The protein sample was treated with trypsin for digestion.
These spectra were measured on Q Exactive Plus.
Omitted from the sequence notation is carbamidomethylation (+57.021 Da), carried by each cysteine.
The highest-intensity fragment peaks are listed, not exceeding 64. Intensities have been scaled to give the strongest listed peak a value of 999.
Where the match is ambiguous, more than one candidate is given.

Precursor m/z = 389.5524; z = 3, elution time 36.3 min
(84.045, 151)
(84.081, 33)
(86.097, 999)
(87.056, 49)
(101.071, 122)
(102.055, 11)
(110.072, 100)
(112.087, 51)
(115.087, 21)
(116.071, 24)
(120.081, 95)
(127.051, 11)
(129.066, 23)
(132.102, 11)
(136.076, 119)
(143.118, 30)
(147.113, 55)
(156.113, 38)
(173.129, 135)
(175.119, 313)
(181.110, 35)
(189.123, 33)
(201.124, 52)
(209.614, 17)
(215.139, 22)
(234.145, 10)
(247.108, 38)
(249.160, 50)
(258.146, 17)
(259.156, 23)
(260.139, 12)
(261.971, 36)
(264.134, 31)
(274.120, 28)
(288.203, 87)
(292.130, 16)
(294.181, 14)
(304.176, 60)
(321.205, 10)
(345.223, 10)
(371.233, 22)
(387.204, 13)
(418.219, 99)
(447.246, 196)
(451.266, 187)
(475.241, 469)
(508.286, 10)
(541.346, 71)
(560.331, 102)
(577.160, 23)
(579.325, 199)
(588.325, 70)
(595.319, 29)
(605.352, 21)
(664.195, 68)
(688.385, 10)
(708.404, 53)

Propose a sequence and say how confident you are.
1) RFNGLQYLR - 99%

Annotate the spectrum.
- Imm-L/I, 86.097
- b4, 475.241
- y1, 175.119
- y4, 579.325
- a4, 447.246
- y3, 451.266
- Imm-Q-NH3, 84.045
- Imm-Q, 101.071
- Imm-Y, 136.076
- a5, 560.331
- b3, 418.219
- Imm-F, 120.081
- y2, 288.203
- b5, 588.325
- b2, 304.176
- Imm-R-NH3, 112.087
- Imm-N, 87.056
- int QY-CO, 264.134
- b3++, 209.614
- int QY, 292.130

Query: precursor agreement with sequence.
The calculated value is m/z 389.5525, and the resulting error is -0.2 ppm.

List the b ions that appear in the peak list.
b2, b3, b4 and b5.